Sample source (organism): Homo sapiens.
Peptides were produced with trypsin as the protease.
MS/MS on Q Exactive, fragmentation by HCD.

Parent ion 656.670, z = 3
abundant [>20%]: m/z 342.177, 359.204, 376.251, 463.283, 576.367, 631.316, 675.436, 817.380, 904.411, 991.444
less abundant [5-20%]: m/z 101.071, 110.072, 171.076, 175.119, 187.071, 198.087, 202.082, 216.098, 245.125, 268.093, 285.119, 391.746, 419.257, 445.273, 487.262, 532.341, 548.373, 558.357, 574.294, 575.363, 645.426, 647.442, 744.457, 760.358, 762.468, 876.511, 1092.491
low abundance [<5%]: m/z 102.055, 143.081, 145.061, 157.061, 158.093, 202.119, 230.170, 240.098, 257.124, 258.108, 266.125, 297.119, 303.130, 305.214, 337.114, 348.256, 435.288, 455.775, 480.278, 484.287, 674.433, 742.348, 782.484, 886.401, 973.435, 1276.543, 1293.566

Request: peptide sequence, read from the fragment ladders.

Since the precursor at m/z 656.670 has charge 3+, its neutral mass is 1966.988 Da.

y ladder as read from the C-terminus, with water plus a proton (19.018) as the base:
y1 175.119: +156.101 = R
y3 359.204: +184.085 = possibly P + S (order not shown)
y4 487.262: +128.058 = Q
y5 574.294: +87.032 = S
y6 631.316: +57.022 = G
y7 760.358: +129.042 = E
y8 817.380: +57.022 = G
y9 904.411: +87.031 = S
y10 991.444: +87.033 = S
y11 1092.491: +101.047 = T
y13 1293.566: +201.075 = possibly N + S (order not shown)
Beyond the last y ion, up to the whole peptide (MH+): 674.43 = residues left unassigned

b ladder from the N-terminus, baseline proton = 1.007:
b1 376.251: +375.244 = A with the terminal +304.21
b2 463.283: +87.032 = S
b3 576.367: +113.084 = L/I
b4 675.436: +99.069 = V
b5 762.468: +87.032 = S
b6 876.511: +114.043 = N

Partial sequence: [+304.2071]-ASLVSNTSSGEGSQ[184.085]R. L is written for L/I.

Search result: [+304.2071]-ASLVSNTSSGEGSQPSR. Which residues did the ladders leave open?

PS weighs 184.085, for the gap of 184.085.
Peptide mass: 1966.988 Da (calculated).

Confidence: secure, 99%
Ions assigned:
mz,ion
576.367,b3
675.436,b4
463.283,b2
631.316,y6
359.204,y3
904.411,y9
991.444,y10
817.380,y8
342.177,y3-NH3
376.251,b1
762.468,b5
548.373,a3
175.119,y1
558.357,b3-H2O
744.457,b5-H2O
202.082,int(SN)
445.273,b2-H2O
760.358,y7
285.119,int(SNT-H2O)
876.511,b6
216.098,int(NT)
574.294,y5
1092.491,y11
187.071,int(GE)
487.262,y4
647.442,a4
101.071,imm(Q)
245.125,y2-NH3
198.087,int(NT-H2O)
886.401,y9-H2O
303.130,int(SNT)
305.214,whole tag
145.061,int(SG)
973.435,y10-H2O
102.055,imm(E)
1293.566,y13
1276.543,y13-NH3
435.288,a2
158.093,y1-NH3
348.256,a1
742.348,y7-H2O